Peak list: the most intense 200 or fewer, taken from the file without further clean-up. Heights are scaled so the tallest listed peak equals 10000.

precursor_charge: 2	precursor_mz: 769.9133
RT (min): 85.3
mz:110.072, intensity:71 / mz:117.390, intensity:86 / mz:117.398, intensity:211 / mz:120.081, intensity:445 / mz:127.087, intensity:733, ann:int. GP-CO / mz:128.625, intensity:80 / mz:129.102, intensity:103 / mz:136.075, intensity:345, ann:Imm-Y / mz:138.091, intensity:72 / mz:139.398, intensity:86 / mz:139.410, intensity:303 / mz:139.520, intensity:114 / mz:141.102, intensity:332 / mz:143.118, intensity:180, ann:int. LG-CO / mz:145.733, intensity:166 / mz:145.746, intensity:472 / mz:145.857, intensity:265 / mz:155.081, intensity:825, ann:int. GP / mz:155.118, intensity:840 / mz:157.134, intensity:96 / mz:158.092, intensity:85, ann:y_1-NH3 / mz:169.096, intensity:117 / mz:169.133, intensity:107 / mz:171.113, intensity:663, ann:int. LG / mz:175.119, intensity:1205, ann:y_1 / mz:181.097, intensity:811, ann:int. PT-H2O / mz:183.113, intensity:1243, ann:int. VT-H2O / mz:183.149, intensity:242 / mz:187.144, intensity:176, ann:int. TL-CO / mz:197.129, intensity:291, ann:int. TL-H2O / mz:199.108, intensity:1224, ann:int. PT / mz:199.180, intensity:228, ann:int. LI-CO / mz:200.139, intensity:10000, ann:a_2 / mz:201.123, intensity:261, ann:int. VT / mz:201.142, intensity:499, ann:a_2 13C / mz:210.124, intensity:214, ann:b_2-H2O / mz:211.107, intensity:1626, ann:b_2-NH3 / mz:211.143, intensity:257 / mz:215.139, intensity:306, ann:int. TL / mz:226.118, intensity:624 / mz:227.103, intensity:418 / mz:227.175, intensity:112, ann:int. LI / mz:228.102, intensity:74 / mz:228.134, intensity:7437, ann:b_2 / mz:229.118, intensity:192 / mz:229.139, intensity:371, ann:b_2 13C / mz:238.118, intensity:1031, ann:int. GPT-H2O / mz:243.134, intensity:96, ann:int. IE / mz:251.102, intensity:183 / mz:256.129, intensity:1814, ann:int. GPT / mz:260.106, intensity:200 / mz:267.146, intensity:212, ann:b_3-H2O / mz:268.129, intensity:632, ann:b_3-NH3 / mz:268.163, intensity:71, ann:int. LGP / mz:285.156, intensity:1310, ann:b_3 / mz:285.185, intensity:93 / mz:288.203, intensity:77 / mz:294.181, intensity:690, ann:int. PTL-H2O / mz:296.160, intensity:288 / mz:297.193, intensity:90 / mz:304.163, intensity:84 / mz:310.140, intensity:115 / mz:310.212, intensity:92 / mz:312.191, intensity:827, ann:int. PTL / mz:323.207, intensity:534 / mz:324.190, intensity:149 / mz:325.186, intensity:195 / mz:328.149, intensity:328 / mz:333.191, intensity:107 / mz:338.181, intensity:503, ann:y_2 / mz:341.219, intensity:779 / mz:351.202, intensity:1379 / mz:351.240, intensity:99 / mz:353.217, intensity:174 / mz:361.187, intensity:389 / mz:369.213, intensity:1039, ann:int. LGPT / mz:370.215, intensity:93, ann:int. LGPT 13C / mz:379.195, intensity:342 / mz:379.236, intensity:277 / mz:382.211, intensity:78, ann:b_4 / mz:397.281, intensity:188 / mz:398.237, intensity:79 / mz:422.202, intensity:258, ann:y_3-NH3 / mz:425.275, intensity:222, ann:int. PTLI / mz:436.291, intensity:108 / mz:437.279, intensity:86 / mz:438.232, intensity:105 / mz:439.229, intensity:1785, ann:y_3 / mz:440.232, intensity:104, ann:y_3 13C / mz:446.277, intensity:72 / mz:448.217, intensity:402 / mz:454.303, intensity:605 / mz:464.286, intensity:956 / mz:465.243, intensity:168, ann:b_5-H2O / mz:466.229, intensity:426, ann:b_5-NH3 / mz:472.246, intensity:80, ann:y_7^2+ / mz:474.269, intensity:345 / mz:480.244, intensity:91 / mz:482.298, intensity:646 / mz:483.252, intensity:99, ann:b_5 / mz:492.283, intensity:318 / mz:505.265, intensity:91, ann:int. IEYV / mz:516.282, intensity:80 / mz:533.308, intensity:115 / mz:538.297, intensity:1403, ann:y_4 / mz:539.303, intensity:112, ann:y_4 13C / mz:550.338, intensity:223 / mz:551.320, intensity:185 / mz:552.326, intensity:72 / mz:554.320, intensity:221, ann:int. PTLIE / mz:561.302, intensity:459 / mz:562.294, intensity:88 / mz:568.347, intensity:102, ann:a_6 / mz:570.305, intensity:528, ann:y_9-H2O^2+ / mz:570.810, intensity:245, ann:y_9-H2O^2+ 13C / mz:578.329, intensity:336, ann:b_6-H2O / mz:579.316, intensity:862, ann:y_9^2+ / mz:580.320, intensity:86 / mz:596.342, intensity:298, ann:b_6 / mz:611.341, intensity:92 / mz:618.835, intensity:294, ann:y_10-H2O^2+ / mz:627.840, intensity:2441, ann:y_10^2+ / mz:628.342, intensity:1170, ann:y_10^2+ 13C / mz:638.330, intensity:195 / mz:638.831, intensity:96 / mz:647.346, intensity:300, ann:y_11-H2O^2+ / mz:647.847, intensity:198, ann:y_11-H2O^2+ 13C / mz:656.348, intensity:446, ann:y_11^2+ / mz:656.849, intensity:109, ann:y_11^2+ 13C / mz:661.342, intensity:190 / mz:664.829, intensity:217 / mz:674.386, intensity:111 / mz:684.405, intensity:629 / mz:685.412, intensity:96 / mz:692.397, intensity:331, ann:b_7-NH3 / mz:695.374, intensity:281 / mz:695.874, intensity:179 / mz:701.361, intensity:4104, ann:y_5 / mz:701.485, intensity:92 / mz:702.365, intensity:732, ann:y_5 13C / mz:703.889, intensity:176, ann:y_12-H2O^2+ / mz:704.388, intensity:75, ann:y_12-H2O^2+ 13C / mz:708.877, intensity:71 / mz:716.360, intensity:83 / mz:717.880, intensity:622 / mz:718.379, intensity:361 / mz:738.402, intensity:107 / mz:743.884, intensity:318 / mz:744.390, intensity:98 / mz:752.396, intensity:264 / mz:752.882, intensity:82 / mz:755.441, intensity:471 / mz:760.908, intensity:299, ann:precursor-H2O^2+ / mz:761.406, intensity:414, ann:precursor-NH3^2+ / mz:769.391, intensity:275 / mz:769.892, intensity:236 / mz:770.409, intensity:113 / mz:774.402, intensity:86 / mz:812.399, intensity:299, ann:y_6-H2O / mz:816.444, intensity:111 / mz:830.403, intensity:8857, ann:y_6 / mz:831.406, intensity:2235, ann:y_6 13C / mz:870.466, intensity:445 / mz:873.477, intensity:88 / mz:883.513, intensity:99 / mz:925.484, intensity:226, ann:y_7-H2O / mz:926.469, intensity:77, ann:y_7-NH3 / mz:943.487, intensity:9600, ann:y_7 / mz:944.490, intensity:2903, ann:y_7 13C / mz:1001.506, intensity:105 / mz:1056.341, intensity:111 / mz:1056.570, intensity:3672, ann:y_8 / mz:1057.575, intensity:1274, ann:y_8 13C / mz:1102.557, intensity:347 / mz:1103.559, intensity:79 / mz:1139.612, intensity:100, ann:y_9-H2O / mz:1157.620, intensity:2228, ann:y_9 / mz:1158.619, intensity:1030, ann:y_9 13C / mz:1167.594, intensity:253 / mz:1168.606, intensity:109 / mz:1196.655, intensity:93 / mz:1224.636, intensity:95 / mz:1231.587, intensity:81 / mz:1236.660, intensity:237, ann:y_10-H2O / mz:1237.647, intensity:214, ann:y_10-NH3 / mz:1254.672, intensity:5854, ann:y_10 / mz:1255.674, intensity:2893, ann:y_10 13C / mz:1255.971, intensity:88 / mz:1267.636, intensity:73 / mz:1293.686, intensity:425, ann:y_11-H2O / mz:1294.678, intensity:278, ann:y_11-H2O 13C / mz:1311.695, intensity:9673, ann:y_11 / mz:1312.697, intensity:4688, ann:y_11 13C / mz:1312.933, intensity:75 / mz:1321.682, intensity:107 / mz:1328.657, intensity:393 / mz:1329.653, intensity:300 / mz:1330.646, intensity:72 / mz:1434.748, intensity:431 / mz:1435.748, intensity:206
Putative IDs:
1) NLGPTLIEYVTYR - high, 99%
PTMs: none; Bond coverage: 11 of 12; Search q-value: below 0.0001; Protein match: 2-oxoisovalerate dehydrogenase subunit alpha (Pden_4757, A1BBC4); Position in protein: 303-315; Organism: Paracoccus denitrificans; Observed mass: 1537.812 Da; Order taken from the database: N1-L2

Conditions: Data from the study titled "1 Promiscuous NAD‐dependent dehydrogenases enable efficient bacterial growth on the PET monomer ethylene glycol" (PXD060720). This one is from Paracoccus denitrificans SD1. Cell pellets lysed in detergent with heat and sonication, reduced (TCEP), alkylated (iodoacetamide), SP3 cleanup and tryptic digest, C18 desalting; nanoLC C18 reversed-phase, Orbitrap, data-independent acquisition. Sample details: material: cells. The digest was prepared with trypsin. Spectra from Orbitrap Exploris 480, fragmentation method HCD.